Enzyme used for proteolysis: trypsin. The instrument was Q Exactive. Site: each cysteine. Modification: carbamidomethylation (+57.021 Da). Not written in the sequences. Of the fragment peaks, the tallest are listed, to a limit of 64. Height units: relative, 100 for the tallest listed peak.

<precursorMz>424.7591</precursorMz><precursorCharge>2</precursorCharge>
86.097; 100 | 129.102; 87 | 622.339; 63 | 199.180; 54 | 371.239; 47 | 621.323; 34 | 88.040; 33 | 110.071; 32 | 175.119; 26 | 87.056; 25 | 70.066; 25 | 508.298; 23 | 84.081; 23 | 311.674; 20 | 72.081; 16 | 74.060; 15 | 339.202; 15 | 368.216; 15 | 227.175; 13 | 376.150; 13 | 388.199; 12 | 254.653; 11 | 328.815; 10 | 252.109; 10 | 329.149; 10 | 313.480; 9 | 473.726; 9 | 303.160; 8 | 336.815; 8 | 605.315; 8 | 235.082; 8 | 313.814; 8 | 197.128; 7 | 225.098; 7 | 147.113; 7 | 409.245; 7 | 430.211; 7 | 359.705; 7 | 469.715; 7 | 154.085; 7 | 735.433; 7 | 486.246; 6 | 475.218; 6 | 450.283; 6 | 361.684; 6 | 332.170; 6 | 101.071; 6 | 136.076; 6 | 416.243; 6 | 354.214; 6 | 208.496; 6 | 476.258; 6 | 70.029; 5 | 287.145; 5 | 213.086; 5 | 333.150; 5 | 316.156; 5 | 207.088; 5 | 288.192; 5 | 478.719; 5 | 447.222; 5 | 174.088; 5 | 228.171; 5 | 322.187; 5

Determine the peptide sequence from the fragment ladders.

Precursor: m/z 424.7591; charge: 2+; neutral mass: 847.504 Da.

The y series goes from the C-terminus, and its starting value is water plus a proton (19.018):
y1 175.119: +156.101 = R
y3 371.239: +196.120 = a gap that may be P + V (this step gives no order)
y4 508.298: +137.059 = H
y5 622.339: +114.041 = N
How far from the last y ion to MH+? 226.17 = perhaps L/I + L/I

These singly charged ions give only part of the sequence: [gap 226.17]NH[gap 196.120]R.

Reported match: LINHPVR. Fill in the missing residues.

The gap of 226.17 is LI, calculated 226.168.
The gap of 196.120 is PV, calculated 196.121.
Whole peptide: calculated 847.503 Da, measured 847.504.

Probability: 99%
Labelled peaks:
m/z 70.066: immonium P
m/z 72.081: immonium V
m/z 86.097: immonium L/I
m/z 87.056: immonium N
m/z 110.071: immonium H
m/z 175.119: y1
m/z 197.128: internal-PV
m/z 199.180: a2
m/z 227.175: b2
m/z 252.109: internal-NH
m/z 254.653: y4++
m/z 303.160: y5-NH3++
m/z 311.674: y5++
m/z 354.214: y3-NH3
m/z 359.705: y6-NH3++
m/z 368.216: y6++
m/z 371.239: y3
m/z 416.243: prec-NH3++
m/z 508.298: y4
m/z 605.315: y5-NH3
m/z 622.339: y5